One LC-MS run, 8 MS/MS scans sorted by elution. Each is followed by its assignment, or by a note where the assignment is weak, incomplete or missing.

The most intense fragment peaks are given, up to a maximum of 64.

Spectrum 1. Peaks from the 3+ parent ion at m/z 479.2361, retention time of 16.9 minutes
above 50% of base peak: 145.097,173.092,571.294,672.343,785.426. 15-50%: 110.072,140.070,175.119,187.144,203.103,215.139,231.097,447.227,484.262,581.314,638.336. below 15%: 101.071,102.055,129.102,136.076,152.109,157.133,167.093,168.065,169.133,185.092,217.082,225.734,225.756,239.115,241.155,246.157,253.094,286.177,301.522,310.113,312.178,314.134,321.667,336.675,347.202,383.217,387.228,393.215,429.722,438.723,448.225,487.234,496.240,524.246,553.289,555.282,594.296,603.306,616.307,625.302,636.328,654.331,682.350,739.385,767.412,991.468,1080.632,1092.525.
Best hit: TETIDH[Carbamidomethyl]TPHTAR, medium, 70% / other, very low, 30%
Peak identities:
| m/z | ion |
|---|---|
| 175.119 | y1 |
| 246.157 | y2 |
| 347.202 | y3 |
| 484.262 | y4 |
| 581.314 | y5 |
| 682.350 | y6 |
| 438.723 | y7(2+) |
| 991.468 | y8 |
| 496.240 | y8(2+) |
| 603.306 | y10(2+) |
| 231.097 | b2 |
| 429.722 | y7-H2O(2+) |
| 487.234 | y8-H2O(2+) |
| 594.296 | y10-H2O(2+) |
| 314.134 | b3-H2O |
| 203.103 | a2 |
| 524.246 | int(TIDH[Carbamidomethyl]) |
| 102.055 | immonium E |
| 110.072 | immonium H |

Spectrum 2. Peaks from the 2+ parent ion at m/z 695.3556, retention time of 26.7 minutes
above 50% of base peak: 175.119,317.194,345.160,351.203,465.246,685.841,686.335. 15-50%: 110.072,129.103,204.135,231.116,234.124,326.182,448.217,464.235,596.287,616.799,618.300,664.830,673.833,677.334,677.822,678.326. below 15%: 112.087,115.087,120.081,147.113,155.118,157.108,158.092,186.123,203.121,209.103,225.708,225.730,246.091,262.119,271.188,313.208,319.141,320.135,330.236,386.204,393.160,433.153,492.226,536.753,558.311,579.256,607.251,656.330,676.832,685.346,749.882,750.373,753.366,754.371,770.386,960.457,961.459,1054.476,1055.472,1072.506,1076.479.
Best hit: RRDNLDWDAAR with an M+2 precursor, fairly high, 90%
Modifications: none
Peak identities:
| m/z | ion |
|---|---|
| 175.119 | y1 |
| 317.194 | y3 |
| 618.300 | y5 |
| 960.457 | y8 |
| 313.208 | b2 |
| 770.386 | b6 |
| 157.108 | y1-H2O |
| 158.092 | y1-NH3 |
| 753.366 | b6-NH3 |
| 1054.476 | b8-NH3 |
| 685.346 | precursor-H2O(2+) |
| 685.841 | precursor-NH3(2+) |
| 112.087 | immonium R-NH3 |
| 754.371 | b6-NH3 isotope |
| 961.459 | y8 isotope |
| 1055.472 | b8-NH3 isotope |

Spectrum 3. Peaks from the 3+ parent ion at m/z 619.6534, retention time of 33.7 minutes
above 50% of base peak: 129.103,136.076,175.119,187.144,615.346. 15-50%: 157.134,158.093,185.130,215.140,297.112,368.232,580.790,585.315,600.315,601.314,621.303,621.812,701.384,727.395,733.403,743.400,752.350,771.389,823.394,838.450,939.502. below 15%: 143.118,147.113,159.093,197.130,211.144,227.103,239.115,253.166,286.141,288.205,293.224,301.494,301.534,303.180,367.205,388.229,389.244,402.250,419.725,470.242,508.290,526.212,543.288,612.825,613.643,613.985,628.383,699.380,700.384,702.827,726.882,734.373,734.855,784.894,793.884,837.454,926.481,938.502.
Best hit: LRDAWEAAGRDPETLR with an M+1 precursor, fairly high, 85% / other, very low, 15%
Modifications: none
Peak identities:
| m/z | ion |
|---|---|
| 175.119 | y1 |
| 288.205 | y2 |
| 389.244 | y3 |
| 615.346 | y5 |
| 543.288 | y10(2+) |
| 793.884 | y14(2+) |
| 771.389 | b6 |
| 621.303 | b11(2+) |
| 158.093 | y1-NH3 |
| 926.481 | y8-NH3 |
| 253.166 | b2-NH3 |
| 367.205 | b3-H2O |
| 613.643 | precursor-NH3(3+) |
| 159.093 | immonium W |

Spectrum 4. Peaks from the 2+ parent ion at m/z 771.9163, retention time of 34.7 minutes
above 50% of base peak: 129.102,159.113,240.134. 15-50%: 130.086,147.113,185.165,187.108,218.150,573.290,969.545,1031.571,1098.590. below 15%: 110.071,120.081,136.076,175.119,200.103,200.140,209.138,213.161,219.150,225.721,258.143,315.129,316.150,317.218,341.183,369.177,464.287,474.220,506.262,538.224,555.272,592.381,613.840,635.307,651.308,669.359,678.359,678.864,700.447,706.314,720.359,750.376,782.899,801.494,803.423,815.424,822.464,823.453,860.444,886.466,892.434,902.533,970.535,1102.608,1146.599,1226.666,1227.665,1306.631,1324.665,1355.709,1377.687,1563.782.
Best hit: SVEKEFTEKFVAK with an M+1 precursor, high, 99%
Modifications: none
Peak identities:
| m/z | ion |
|---|---|
| 147.113 | y1 |
| 218.150 | y2 |
| 317.218 | y3 |
| 464.287 | y4 |
| 592.381 | y5 |
| 822.464 | y7 |
| 969.545 | y8 |
| 1098.590 | y9 |
| 1226.666 | y10 |
| 613.840 | y10(2+) |
| 1355.709 | y11 |
| 678.359 | y11(2+) |
| 187.108 | b2 |
| 316.150 | b3 |
| 573.290 | b5 |
| 720.359 | b6 |
| 1324.665 | b11 |
| 129.102 | y1-H2O |
| 130.086 | y1-NH3 |
| 200.140 | y2-H2O |
| 669.359 | y11-H2O(2+) |
| 555.272 | b5-H2O |
| 1377.687 | b12-H2O |
| 159.113 | a2 |
| 240.134 | int(EK-H2O) |
| 258.143 | int(EK) |
| 506.262 | int(KEFT) |
| 120.081 | immonium F |
| 678.864 | y11(2+) isotope |
| 1227.665 | y10 isotope |

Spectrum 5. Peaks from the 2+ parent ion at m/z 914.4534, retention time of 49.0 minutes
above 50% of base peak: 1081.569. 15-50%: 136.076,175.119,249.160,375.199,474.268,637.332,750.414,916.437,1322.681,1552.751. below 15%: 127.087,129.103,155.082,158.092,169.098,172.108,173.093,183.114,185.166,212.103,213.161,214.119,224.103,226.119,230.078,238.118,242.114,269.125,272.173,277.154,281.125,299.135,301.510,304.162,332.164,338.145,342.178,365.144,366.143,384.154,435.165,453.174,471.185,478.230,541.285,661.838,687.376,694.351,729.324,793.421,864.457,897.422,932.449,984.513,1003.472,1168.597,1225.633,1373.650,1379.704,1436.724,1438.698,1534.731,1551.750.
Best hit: YLN[Deamidated]GGPGSPAYLYVAER, fairly high, 90%
Modifications: deamidation on N3; Precursor error: +4.6 ppm
Peak identities:
| m/z | ion |
|---|---|
| 175.119 | y1 |
| 304.162 | y2 |
| 375.199 | y3 |
| 474.268 | y4 |
| 637.332 | y5 |
| 750.414 | y6 |
| 984.513 | y8 |
| 1081.569 | y9 |
| 541.285 | y9(2+) |
| 1168.597 | y10 |
| 1225.633 | y11 |
| 1322.681 | y12 |
| 661.838 | y12(2+) |
| 1379.704 | y13 |
| 1436.724 | y14 |
| 1551.750 | y15 |
| 277.154 | b2 |
| 158.092 | y1-NH3 |
| 1534.731 | y15-NH3 |
| 729.324 | b8-H2O |
| 897.422 | b10-H2O |
| 249.160 | a2 |
| 127.087 | int(GP-CO) |
| 155.082 | int(GP) |
| 169.098 | int(PA) |
| 212.103 | int(GGP) |
| 224.103 | int(PGS-H2O) |
| 230.078 | int(N[Deamidated]GG) |
| 242.114 | int(PGS) |
| 269.125 | int(GGPG) |
| 299.135 | int(GPGS) |
| 332.164 | int(PAY) |
| 136.076 | immonium Y |
| 1552.751 | y15 isotope |

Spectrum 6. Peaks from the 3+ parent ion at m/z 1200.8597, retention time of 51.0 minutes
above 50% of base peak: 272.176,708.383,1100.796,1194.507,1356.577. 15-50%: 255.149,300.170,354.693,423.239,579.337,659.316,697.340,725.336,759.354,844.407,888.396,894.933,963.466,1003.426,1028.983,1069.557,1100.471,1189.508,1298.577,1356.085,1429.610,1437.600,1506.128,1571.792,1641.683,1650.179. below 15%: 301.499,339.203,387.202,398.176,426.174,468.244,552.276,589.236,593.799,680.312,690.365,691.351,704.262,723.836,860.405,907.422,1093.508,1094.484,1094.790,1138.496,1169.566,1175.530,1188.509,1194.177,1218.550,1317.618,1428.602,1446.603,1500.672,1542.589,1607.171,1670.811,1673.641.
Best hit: WISSNHYDC[Carbamidomethyl]SYEMHTGLAEMYVTDERFTR with an M+2 precursor, high, 99%
Modifications: carbamidomethylation on C9
Peak identities:
| m/z | ion |
|---|---|
| 423.239 | y3 |
| 579.337 | y4 |
| 708.383 | y5 |
| 354.693 | y5(2+) |
| 593.799 | y9(2+) |
| 1317.618 | y10 |
| 659.316 | y10(2+) |
| 723.836 | y11(2+) |
| 759.354 | y12(2+) |
| 844.407 | y14(2+) |
| 894.933 | y15(2+) |
| 963.466 | y16(2+) |
| 1028.983 | y17(2+) |
| 1093.508 | y18(2+) |
| 1218.550 | y20(2+) |
| 1298.577 | y21(2+) |
| 1356.085 | y22(2+) |
| 1437.600 | y23(2+) |
| 1506.128 | y24(2+) |
| 1650.179 | y27(2+) |
| 1100.471 | y27(3+) |
| 300.170 | b2 |
| 387.202 | b3 |
| 725.336 | b6 |
| 888.396 | b7 |
| 1003.426 | b8 |
| 1542.589 | b12 |
| 1673.641 | b13 |
| 690.365 | y5-H2O |
| 691.351 | y5-NH3 |
| 907.422 | y7-NH3 |
| 1169.566 | y9-NH3 |
| 1500.672 | y12-NH3 |
| 1670.811 | y14-NH3 |
| 1428.602 | y23-H2O(2+) |
| 1641.683 | y27-NH3(2+) |
| 272.176 | a2 |
| 697.340 | a6 |
| 860.405 | a7 |
| 1194.177 | precursor-H2O(3+) |
| 1194.507 | precursor-NH3(3+) |
| 426.174 | int(SSNH) |
| 1100.796 | y27(3+) isotope |
| 1356.577 | y22(2+) isotope |

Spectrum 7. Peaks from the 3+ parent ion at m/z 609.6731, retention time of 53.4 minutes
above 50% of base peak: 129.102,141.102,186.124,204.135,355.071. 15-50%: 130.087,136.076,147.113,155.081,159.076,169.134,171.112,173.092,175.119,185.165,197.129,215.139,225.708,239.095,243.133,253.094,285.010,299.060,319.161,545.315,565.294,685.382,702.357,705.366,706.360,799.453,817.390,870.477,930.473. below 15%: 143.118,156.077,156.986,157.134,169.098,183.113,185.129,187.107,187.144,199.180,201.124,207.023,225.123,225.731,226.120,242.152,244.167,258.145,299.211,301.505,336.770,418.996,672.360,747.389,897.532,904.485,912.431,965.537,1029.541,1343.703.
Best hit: [Carbamidomethyl]-KIEISGIVIDHFVDGK, low, 50% / K[Carbamidomethyl]IEISGIVIDHFVDGK, very low, 20% / other, very low, 30%
Peak identities under the best match:
| m/z | ion |
|---|---|
| 147.113 | y1 |
| 204.135 | y2 |
| 319.161 | y3 |
| 565.294 | y5 |
| 702.357 | y6 |
| 817.390 | y7 |
| 930.473 | y8 |
| 1029.541 | y9 |
| 186.124 | b1 |
| 299.211 | b2 |
| 685.382 | b6 |
| 897.532 | b8 |
| 129.102 | y1-H2O |
| 130.087 | y1-NH3 |
| 187.107 | y2-NH3 |
| 141.102 | b2-H2O(2+) |
| 258.145 | int(ISG) |

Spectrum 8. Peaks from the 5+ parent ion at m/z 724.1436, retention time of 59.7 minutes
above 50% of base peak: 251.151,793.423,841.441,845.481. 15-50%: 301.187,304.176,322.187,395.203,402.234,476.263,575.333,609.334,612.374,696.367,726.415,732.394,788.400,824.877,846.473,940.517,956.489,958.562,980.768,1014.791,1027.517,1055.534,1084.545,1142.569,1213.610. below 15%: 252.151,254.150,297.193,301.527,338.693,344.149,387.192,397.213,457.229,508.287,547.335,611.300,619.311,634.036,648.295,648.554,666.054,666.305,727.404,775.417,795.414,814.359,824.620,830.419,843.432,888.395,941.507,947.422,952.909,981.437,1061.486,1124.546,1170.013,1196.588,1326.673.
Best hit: HIAPGVTTDELDRVAHEFMC[Carbamidomethyl]DHGAYPSTLGYR with an M+1 precursor, high, 99%
Modifications: carbamidomethylation on C20
Peak identities:
| m/z | ion |
|---|---|
| 395.203 | y3 |
| 508.287 | y4 |
| 609.334 | y5 |
| 696.367 | y6 |
| 793.423 | y7 |
| 397.213 | y7(2+) |
| 956.489 | y8 |
| 1027.517 | y9 |
| 1084.545 | y10 |
| 611.300 | y11(2+) |
| 814.359 | y14(2+) |
| 980.768 | y25(3+) |
| 251.151 | b2 |
| 322.187 | b3 |
| 476.263 | b5 |
| 575.333 | b6 |
| 338.693 | b7(2+) |
| 788.400 | b15(2+) |
| 775.417 | y7-H2O |
| 304.176 | b3-H2O |
| 547.335 | a6 |
| 254.150 | int(PGV) |
| 619.311 | int(PSTLGY) |

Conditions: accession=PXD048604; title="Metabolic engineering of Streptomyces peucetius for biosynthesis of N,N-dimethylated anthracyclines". The sample material stems from Streptomyces peucetius subsp. caesius. The industrial Streptomyces peucetius strain G001 was engineered with aclarubicin and rhodomycin pathway genes and a dnrS deletion to produce N,N-dimethylated anthracyclines. Label-free quantitative proteomics of the engineered strain MAG304, grown in E1 medium and harvested after 2, 3 or 4 days, was used to check whether the P450 DoxA is abundant enough. Digest: trypsin. Acquisition: HCD on Q Exactive HF.